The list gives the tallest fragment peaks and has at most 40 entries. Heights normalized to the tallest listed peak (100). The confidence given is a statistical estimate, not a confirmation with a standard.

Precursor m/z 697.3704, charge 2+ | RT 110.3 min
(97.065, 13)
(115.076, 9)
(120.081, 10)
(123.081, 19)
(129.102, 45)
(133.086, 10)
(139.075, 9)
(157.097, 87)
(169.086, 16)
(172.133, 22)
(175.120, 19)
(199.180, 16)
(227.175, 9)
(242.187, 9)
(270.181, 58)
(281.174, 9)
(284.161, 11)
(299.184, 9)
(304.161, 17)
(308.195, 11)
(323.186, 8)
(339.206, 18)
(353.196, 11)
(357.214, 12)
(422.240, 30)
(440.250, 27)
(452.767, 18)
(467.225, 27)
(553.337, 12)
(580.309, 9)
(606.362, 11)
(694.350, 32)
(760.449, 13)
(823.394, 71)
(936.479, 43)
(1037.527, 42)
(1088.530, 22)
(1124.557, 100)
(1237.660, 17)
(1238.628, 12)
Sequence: [Carbamyl]-LISTLENLYER 0.99
Modifications: carbamylation on the N-terminus | Molecular formula: C61H100N16O21 | Calculated mass: 1392.7249 Da | Mass error: +1.0 ppm | Explained intensity: 67% | Order not shown by the fragments: none
Fragment ions:
1124.557  y9
157.097  b1
823.394  y6
270.181  b2
129.102  a1
936.479  y7
1037.527  y8
694.350  y5
467.225  y3
440.250  b4-H2O
175.120  y1
339.206  b3-H2O
304.161  y2
553.337  b5-H2O
357.214  b3
580.309  y4
242.187  a2

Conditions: Sample species: Homo sapiens. Sample details: strain: U2OS; treatment: hydroxyurea; time: 24 h; extract: His10-SUMO-2 conjugate purification (denaturing). Peptides were produced with trypsin as the protease. Fragmentation technique: HCD.